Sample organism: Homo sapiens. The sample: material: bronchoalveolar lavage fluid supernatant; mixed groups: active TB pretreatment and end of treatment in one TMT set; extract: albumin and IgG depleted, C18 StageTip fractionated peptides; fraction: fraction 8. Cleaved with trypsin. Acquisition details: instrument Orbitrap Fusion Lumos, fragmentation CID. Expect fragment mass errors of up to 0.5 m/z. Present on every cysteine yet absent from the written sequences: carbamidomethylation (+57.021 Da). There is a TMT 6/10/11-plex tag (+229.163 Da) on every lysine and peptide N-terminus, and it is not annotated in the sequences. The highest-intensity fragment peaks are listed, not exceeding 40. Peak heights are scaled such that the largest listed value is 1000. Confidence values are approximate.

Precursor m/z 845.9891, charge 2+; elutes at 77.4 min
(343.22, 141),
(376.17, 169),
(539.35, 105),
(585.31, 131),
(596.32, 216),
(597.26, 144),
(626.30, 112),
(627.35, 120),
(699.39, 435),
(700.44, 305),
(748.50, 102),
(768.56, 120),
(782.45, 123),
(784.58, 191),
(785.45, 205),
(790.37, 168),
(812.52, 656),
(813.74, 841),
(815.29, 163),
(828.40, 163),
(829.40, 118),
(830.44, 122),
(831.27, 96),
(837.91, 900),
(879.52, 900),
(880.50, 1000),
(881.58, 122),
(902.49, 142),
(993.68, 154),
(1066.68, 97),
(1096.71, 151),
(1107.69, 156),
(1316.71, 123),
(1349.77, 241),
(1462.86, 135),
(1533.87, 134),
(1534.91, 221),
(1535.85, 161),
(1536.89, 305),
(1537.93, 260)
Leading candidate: INQNLPWGYK, very high
Theoretical neutral mass: 1689.9608 Da; Error: +1.7 ppm; Explained intensity: 37%; Bond coverage: 8 of 9; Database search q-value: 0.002; From protein: Alpha-2-HS-glycoprotein (AHSG, P02765); Organism: Homo sapiens; Neutral mass: 1689.964 Da; Termini: one end was not made by the enzyme
Assigned peaks:
y1	376.17
y2	539.35
y3	596.32
y4	782.45
y5	879.52
b1	343.22
b3	585.31
b4	699.39
b5	812.52
prec-NH3^2	837.91